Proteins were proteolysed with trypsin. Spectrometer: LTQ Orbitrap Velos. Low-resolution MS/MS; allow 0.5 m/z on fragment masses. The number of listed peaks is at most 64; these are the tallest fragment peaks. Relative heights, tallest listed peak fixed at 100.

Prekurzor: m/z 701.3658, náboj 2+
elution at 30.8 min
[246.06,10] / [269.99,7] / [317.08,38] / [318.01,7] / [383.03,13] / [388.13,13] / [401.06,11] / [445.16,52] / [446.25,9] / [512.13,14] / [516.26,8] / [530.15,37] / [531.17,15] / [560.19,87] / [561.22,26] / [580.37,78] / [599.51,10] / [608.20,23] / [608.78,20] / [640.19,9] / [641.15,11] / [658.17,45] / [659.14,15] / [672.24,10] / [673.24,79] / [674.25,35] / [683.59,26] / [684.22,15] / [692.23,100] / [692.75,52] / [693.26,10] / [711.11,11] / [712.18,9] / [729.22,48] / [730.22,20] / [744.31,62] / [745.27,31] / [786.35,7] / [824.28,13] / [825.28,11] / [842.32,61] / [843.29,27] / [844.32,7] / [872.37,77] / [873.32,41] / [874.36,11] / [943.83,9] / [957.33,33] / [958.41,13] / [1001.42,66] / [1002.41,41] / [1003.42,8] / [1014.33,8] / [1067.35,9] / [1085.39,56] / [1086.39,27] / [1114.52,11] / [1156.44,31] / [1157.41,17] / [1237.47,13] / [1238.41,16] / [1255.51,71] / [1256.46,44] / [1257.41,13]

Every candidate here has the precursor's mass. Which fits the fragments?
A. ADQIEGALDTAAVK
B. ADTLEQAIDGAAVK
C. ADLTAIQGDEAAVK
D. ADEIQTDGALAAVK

(B)

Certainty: secure
Fragment ions: p-H2O++ = 692.23; y6+ = 560.19; y7+ = 673.24; y9+ = 872.37; b13+ = 1255.51; y10+ = 1001.42; y8+ = 744.31; b8+ = 842.32; b11+ = 1085.39; y5+ = 445.16; b7+ = 729.22; b6+ = 658.17; b13+ iso1 = 1256.46; y10+ iso1 = 1002.41; y9+ iso1 = 873.32; y3+ = 317.08; b5+ = 530.15; y7+ iso1 = 674.25; b9+ = 957.33; b12+ = 1156.44; y8+ iso1 = 745.27; b8+ iso1 = 843.29; b11+ iso1 = 1086.39; y6+ iso1 = 561.22; y12++ = 608.20; b7+ iso1 = 730.22; b12+ iso1 = 1157.41; b13-NH3+ = 1238.41; b5+ iso1 = 531.17; b6+ iso1 = 659.14; b5-H2O+ = 512.13; b4-H2O+ = 383.03; b8-H2O+ = 824.28; b13-H2O+ = 1237.47; b9+ iso1 = 958.41; y4+ = 388.13; b4+ = 401.06; b6-NH3+ = 641.15; y11+ = 1114.52; y2+ = 246.06; b11-H2O+ = 1067.35; y5+ iso1 = 446.25; b6-H2O+ = 640.19; b10+ = 1014.33; b3-H2O+ = 269.99